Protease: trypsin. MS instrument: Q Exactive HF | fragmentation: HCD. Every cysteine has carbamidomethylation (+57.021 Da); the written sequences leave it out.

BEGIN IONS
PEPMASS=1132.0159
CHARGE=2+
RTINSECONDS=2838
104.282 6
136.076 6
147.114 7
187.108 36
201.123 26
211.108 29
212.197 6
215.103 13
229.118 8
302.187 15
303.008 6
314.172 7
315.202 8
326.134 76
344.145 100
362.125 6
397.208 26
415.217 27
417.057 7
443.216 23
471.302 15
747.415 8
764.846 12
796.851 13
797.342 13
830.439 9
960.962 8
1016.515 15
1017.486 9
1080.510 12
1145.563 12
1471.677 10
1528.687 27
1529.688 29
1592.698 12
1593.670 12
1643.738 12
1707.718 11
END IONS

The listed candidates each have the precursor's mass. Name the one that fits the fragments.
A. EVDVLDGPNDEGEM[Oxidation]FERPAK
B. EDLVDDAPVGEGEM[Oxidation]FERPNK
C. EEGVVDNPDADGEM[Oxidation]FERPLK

A. Ion matches (b and y): 11 for A, 1 for B and 1 for C.

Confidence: 99%
What each peak is:
344.15 → b3
326.13 → b3-18
187.11 → internal VD-28
211.11 → b2-18
415.22 → a4
201.12 → a2
443.22 → b4
471.30 → y4
1016.52 → y9-64
215.10 → internal VD
796.85 → y14^2
1145.56 → y10-64
1080.51 → y9
1592.70 → y14
1707.72 → y15
1471.68 → y13-64
229.12 → b2
315.20 → y3
747.42 → y6
147.11 → y1
314.17 → internal VDV